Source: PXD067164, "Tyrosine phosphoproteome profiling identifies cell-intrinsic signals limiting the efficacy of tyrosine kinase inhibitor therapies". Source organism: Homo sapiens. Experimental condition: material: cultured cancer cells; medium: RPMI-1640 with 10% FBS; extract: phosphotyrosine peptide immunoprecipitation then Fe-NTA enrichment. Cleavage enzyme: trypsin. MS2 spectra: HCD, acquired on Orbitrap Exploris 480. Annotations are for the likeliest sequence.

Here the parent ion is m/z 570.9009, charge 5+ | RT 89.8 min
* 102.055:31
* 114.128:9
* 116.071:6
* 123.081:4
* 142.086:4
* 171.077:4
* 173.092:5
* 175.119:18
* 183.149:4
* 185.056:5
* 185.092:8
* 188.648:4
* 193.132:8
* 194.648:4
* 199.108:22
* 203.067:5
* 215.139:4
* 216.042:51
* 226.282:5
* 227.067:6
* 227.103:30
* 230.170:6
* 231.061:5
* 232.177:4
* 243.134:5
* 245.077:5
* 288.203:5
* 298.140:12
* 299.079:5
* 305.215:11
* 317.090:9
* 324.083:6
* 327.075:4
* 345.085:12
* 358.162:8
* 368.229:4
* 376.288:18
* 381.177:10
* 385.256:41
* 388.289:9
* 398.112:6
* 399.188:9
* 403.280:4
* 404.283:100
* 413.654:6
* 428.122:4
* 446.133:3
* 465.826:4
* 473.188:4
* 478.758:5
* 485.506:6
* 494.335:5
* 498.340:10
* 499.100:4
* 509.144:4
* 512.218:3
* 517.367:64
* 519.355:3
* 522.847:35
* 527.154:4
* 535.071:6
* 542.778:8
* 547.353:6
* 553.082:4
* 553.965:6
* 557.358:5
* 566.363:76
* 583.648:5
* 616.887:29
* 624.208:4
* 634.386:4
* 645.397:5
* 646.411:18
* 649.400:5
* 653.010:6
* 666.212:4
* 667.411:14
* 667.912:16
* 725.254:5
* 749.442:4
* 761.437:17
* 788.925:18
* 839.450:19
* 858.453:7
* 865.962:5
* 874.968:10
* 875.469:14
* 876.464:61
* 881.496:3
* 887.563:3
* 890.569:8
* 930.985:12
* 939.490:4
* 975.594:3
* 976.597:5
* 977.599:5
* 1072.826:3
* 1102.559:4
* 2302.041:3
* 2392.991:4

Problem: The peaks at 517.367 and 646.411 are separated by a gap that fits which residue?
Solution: Between the peaks lies a gap of 129.044, matching glutamate (E), for which the residue mass is 129.043.

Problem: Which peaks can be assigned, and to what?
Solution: [(175.119, "y1 +R"), (288.203, "y2 +I"), (385.256, "y3 +P"), (193.132, "y3(2+)"), (498.340, "y4 +I"), (465.826, "y5(2+) +K[TMTpro]"), (494.335, "y6(2+) +G"), (522.847, "y7(2+) +G"), (566.363, "y8(2+) +S"), (616.887, "y9(2+) +T"), (667.411, "y10(2+) +T"), (788.925, "y11(2+) +Y[Phospho]"), (839.450, "y12(2+) +T"), (874.968, "y13(2+) +A"), (583.648, "y13(3+)"), (939.490, "y14(2+) +E"), (404.283, "b1 +[TMTpro]-V"), (517.367, "b2 +L"), (646.411, "b3 +E"), (761.437, "b4 +D"), (876.464, "b5 +D"), (1102.559, "b7 +PE"), (368.229, "y3-NH3"), (557.358, "y8-H2O(2+)"), (865.962, "y13-H2O(2+)"), (858.453, "b5-H2O"), (376.288, "a1"), (173.092, "int. AT"), (199.108, "int. PE-CO"), (203.067, "int. DD-CO"), (215.139, "int. LE-CO"), (227.067, "int. ED-H2O"), (227.103, "int. PE"), (231.061, "int. DD"), (243.134, "int. LE"), (245.077, "int. ED"), (298.140, "int. PEA"), (317.090, "int. TY[Phospho]-CO"), (327.075, "int. TY[Phospho]-H2O"), (345.085, "int. TY[Phospho]"), (358.162, "int. LED"), (399.188, "int. PEAT"), (428.122, "int. TY[Phospho]T-H2O"), (446.133, "int. TY[Phospho]T"), (473.188, "int. LEDD"), (547.353, "int. GGK[TMTpro]"), (634.386, "int. SGGK[TMTpro]"), (102.055, "Imm-E"), (216.042, "Imm-Y(ph)"), (305.215, "whole tag"), (667.912, "y10(2+)+i"), (875.469, "y13(2+)+i")]

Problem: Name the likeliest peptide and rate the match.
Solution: [TMTpro]-VLEDDPEATY[Phospho]TTSGGK[TMTpro]IPIR (prob. 99%)